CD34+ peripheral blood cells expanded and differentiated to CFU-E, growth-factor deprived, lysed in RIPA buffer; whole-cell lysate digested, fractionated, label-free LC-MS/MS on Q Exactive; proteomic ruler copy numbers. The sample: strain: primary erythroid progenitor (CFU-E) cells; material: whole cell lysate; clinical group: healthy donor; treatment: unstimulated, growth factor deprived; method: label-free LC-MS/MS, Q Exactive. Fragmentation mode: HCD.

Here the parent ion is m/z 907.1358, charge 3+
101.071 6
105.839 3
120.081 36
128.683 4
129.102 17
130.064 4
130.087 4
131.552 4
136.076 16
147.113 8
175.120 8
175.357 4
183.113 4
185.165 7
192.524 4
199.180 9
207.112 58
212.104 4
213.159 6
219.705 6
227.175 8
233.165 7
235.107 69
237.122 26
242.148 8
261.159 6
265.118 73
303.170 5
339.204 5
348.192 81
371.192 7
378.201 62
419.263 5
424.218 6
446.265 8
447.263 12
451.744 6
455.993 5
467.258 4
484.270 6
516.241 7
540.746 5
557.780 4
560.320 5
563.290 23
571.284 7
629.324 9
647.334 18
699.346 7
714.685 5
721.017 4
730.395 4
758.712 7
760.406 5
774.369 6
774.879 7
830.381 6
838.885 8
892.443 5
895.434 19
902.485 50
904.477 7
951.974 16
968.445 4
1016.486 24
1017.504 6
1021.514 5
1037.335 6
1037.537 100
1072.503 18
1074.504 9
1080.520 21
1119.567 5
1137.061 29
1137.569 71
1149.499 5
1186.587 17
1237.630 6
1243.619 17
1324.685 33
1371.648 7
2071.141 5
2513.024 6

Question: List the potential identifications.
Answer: SFLVLQEILESEEKGDPNKPSGFR
Reliability: firm

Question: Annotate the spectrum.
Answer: 101.071 imm Q, 120.081 imm F, 175.120 y1, 207.112 a2, 235.107 b2, 348.192 b3, 371.192 int(LQE), 419.263 a4, 447.263 b4, 451.744 y8++, 484.270 int(LQEI), 563.290 y5, 774.369 y14++, 830.381 y15-NH3++, 838.885 y15++, 895.434 y16++, 902.485 y8, 951.974 y17++, 1016.486 y18++, 1017.504 y9, 1080.520 y19++, 1137.061 y20++, 1137.569 y20++ iso1, 1186.587 y21++

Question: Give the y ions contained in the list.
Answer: y1, y5, y8, y9, y14, y15, y16, y17, y18, y19, y20 and y21.